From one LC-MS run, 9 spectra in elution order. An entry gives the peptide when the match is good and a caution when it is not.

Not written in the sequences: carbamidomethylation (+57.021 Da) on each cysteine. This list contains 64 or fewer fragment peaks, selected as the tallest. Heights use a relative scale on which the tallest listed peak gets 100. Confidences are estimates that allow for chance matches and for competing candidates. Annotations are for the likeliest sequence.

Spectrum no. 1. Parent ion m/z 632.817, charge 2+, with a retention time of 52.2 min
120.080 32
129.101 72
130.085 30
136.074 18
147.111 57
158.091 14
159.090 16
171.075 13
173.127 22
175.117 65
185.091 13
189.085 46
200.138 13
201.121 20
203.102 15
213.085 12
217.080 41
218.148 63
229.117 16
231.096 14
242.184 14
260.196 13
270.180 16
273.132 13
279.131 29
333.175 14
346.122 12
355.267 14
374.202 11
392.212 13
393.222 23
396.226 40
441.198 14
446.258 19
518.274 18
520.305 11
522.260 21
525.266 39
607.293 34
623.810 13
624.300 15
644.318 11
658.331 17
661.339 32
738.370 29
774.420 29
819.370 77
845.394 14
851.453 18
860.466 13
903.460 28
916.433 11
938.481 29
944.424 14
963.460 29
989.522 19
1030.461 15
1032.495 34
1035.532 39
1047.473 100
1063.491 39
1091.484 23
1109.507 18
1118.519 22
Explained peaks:
129.101: y1-H2O
130.085: y1-NH3
136.074: immonium Y
147.111: y1
159.090: immonium W
200.138: y2-H2O
201.121: y2-NH3
218.148: y2
333.175: y3
393.222: a3
441.198: int PDLD
446.258: y4
607.293: b4
623.810: precursor-H2O(2+)
624.300: precursor-NH3(2+)
658.331: y6
819.370: b6
1030.461: b8-NH3
1047.473: b8
1091.484: y9-NH3
1118.519: b9
Peptide: RTYWPDLDAK
Conf.: very strong
Molecular formula: C58H85N15O17
Neutral mass: 1263.619 Da
Order taken from the database: R1-W4, P5-D6

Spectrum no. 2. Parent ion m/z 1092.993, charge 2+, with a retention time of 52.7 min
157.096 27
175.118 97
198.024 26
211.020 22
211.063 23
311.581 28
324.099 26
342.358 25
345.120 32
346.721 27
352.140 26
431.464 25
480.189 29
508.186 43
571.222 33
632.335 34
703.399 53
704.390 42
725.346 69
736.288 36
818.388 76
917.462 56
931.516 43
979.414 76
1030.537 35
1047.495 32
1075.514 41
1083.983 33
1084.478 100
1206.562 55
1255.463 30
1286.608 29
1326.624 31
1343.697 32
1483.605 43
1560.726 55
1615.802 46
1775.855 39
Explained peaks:
157.096: a2
175.118: y1
324.099: int CY
345.120: b3
480.189: a4
508.186: b4
703.399: y5
725.346: y11(2+)
736.288: b6
931.516: y7
979.414: b8
1083.983: precursor-H2O(2+)
1084.478: precursor-NH3(2+)
1206.562: y9
Peptide: SPCYIDKDCDLDIVCRR
Conf.: strong
Molecular formula: C89H145N27O31S3
Neutral mass: 2183.971 Da
Order taken from the database: S1-C3, I5-D6, K7-D8, C9-D10, L11-D12, I13-R16

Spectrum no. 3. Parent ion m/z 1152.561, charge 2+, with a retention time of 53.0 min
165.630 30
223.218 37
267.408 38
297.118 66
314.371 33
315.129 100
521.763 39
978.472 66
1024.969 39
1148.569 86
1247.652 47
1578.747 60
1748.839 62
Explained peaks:
297.118: b3-H2O
315.129: b3
978.472: y8
1148.569: y10
1247.652: y11
1578.747: y14
1748.839: y16
Peptide: EANIQAVDSEVGLTKEDTQEK
Conf.: strong
Molecular formula: C95H158N26O40
Neutral mass: 2303.107 Da
Order taken from the database: E1-N3, I4-Q5, A6-V7, D8-E10, G12-L13, T14-K21

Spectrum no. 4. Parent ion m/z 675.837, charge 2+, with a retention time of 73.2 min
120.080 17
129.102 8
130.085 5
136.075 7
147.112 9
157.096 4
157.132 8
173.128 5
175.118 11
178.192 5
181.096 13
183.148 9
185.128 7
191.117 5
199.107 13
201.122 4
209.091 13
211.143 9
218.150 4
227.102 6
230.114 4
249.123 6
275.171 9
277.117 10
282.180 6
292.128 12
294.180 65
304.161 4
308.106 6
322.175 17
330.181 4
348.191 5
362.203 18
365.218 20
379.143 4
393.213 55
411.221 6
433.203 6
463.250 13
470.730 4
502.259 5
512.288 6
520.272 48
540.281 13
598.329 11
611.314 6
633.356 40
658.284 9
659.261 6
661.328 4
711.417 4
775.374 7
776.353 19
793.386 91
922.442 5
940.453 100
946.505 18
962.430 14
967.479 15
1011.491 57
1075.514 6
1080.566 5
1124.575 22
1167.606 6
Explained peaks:
120.080: immonium F
129.102: y1-H2O
130.085: y1-NH3
147.112: y1
157.132: int LA-CO
183.148: int PL-CO
185.128: int LA
199.107: a2
201.122: y2-NH3
209.091: b2-H2O
211.143: int PL
218.150: y2
227.102: b2
275.171: y3
282.180: int PLA
308.106: int FC
322.175: b3-H2O
362.203: y4
379.143: int AFC
393.213: b4-H2O
411.221: b4
463.250: y5
470.730: y9(2+)
502.259: y6-H2O
520.272: y6
540.281: b5-H2O
611.314: y12(2+)
633.356: y7
775.374: y8-H2O
776.353: y8-NH3
793.386: y8
922.442: y9-H2O
940.453: y9
1011.491: y10
1124.575: y11
Peptide: EPLAFCLGTSGAK
Conf.: very strong
Molecular formula: C59H95N15O19S
Neutral mass: 1349.659 Da
Order taken from the database: none

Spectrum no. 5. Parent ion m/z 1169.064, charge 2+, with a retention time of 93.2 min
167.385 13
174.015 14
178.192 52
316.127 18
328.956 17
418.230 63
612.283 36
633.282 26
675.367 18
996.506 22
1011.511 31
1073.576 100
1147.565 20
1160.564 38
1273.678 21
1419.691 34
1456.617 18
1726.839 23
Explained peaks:
316.127: b2
418.230: y4
675.367: y7
1011.511: y21(2+)
1073.576: y11
1160.564: precursor-NH3(2+)
1273.678: y13
Peptide: WETTMGEASASIPTTVGSLPSSK
Conf.: weak
Neutral mass: 2336.113 Da

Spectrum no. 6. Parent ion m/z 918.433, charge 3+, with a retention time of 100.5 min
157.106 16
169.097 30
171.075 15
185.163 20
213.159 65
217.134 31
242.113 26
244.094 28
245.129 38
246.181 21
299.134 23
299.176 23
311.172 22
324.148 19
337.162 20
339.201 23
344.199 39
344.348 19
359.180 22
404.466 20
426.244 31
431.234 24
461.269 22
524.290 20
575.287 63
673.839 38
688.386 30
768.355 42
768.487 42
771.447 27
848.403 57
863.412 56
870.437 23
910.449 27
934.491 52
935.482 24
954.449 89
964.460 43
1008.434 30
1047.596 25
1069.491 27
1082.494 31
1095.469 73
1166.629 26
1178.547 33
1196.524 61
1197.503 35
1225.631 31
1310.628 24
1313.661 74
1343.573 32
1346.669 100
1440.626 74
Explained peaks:
169.097: b2-H2O
426.244: b8-NH3(2+)
431.234: y4
461.269: b9-H2O(2+)
575.287: y6
771.447: b7
848.403: y8
1008.434: y9
1095.469: y10
1166.629: b11-H2O
1196.524: y11
1313.661: b12
1343.573: y12
1440.626: y13
Peptide: VSAPLRFPAMNEPFTSCCIGSAGQR
Conf.: strong
Molecular formula: C117H185N35O36S3
Neutral mass: 2752.277 Da
Order taken from the database: V1-F7, P8-E12, C18-I19, G20-S21, A22-R25

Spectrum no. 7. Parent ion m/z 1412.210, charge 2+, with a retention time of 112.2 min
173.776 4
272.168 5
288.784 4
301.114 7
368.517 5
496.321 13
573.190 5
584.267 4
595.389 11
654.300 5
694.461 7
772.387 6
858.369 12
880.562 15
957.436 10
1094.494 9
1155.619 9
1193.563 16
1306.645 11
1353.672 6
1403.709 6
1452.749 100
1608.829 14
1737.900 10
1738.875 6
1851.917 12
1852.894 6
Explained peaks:
301.114: b3
496.321: y4
584.267: b6-H2O
595.389: y5
694.461: y6
772.387: b8
880.562: y8
1155.619: y10
1353.672: b14-H2O
1403.709: precursor-NH3(2+)
1452.749: y13
1608.829: y15
1737.900: y16
1851.917: y17
Peptide: GQDSTLGLSLNEGVPAECDSVVVHVLK
Conf.: strong
Molecular formula: C120H199N33O43S
Neutral mass: 2822.405 Da
Order taken from the database: G1-D3, S4-L8, S9-L10, G13-V14, P15-E17, C18-D19, S20-V21, H24-K27

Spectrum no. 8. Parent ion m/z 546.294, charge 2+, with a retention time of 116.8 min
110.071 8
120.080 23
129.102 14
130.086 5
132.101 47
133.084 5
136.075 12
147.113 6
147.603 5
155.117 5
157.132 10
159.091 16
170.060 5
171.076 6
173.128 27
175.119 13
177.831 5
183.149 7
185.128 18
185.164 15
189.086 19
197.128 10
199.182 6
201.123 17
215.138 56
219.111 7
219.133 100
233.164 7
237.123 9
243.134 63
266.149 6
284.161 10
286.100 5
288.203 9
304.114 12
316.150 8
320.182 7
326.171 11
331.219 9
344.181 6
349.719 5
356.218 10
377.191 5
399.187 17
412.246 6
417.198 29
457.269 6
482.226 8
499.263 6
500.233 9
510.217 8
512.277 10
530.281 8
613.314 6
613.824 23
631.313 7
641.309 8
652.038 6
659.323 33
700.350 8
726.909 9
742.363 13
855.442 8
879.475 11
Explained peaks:
132.101: y1
171.076: int TS-H2O
189.086: int TS
201.123: y2-H2O
215.138: a2
219.133: y2
243.134: b2
304.114: int TSD
316.150: int SDL
320.182: y3
326.171: int ELT-H2O
344.181: int ELT
356.218: b3
417.198: int LTSD
457.269: b4
530.281: y5-H2O
641.309: b6-H2O
659.323: b6
855.442: b8-H2O
Peptide: IELTSDLTSL
Conf.: very strong
Molecular formula: C47H82N10O19
Neutral mass: 1090.573 Da
Order taken from the database: I1-E2, S5-D6

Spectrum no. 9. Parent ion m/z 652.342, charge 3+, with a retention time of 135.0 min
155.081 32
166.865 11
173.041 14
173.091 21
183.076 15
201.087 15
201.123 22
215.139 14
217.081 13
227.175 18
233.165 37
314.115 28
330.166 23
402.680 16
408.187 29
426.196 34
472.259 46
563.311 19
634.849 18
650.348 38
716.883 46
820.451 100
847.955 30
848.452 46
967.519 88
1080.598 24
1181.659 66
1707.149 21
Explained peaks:
173.091: a2
183.076: b2-H2O
201.087: b2
201.123: int LS
215.139: int IT
217.081: int TD
227.175: int II
314.115: b3-H2O
330.166: int TDI
563.311: y5
650.348: y6
820.451: y8
967.519: y9
1080.598: y10
1181.659: y11
Peptide: EAMTDIITLFGLSSNSKK
Conf.: strong
Molecular formula: C85H143N21O29S
Neutral mass: 1954.004 Da
Order taken from the database: E1-A2, M3-I7, G11-L12, S14-K18

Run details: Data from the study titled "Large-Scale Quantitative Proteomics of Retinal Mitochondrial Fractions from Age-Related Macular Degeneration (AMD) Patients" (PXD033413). In terms of species, the sample is from Homo sapiens. Sample conditions: material: retinal pigment epithelium, organelle-enriched fraction; clinical group: early AMD (Minnesota Grading System stage 2). The protein sample was treated with trypsin for digestion. Spectra were acquired on Orbitrap Fusion Lumos.